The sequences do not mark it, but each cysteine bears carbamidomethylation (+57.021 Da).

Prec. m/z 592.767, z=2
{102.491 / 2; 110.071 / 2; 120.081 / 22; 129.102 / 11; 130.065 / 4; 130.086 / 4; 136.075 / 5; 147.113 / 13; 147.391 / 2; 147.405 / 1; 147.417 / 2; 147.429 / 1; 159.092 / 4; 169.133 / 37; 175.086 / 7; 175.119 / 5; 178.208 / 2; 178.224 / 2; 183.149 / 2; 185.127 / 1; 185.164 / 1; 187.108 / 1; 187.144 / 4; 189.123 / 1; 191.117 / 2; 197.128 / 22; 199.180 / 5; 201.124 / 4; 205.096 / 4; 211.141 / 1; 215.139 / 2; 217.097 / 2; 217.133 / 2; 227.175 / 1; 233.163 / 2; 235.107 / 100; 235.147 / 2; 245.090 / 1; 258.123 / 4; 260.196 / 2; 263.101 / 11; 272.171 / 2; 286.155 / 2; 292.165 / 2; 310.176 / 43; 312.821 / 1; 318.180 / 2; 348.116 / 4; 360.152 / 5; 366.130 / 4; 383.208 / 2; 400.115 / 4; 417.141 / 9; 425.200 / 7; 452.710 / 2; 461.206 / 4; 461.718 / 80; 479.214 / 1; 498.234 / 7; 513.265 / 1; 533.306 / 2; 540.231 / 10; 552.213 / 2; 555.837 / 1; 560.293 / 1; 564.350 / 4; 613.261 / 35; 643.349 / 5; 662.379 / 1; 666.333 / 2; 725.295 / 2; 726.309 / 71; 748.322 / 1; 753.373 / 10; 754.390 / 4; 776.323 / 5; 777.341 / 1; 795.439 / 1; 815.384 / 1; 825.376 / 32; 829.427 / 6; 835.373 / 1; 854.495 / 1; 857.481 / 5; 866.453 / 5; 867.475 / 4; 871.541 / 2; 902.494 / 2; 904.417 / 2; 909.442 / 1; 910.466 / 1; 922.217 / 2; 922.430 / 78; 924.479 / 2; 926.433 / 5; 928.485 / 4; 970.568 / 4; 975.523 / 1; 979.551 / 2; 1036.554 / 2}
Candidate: DFPVWDDYK
Estimated probability: 99%
Modified residues: none
Molecular formula: C57H73N11O17
Calculated monoisotopic mass: 1183.5186 Da
Matched intensity: 77%
Specificity: one end was not made by the enzyme
Marked peaks: Imm-F 120.081, y1-H2O+ 129.102, y1-NH3+ 130.086, Imm-Y 136.075, y1+ 147.113, Imm-W 159.092, internal PV-CO 169.133, internal PV 197.128, a2+ 235.107, b2-H2O+ 245.090, b2+ 263.101, internal VW 286.155, y2-H2O+ 292.165, y2+ 310.176, b3+ 360.152, internal PVW 383.208, internal WDD 417.141, y3+ 425.200, y7-H2O++ 452.710, y7++ 461.718, internal PVWD 498.234, y4+ 540.231, internal PVWDD 613.261, y5+ 726.309, internal PVWDDY 776.323, y6+ 825.376, y7-H2O+ 904.417, y7+ 922.430

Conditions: Sample details: run type: standard; material: synthetic tryptic peptide pool. Instrument: Orbitrap Fusion ETD (fragmentation by HCD). Sample: chemically synthesised peptides.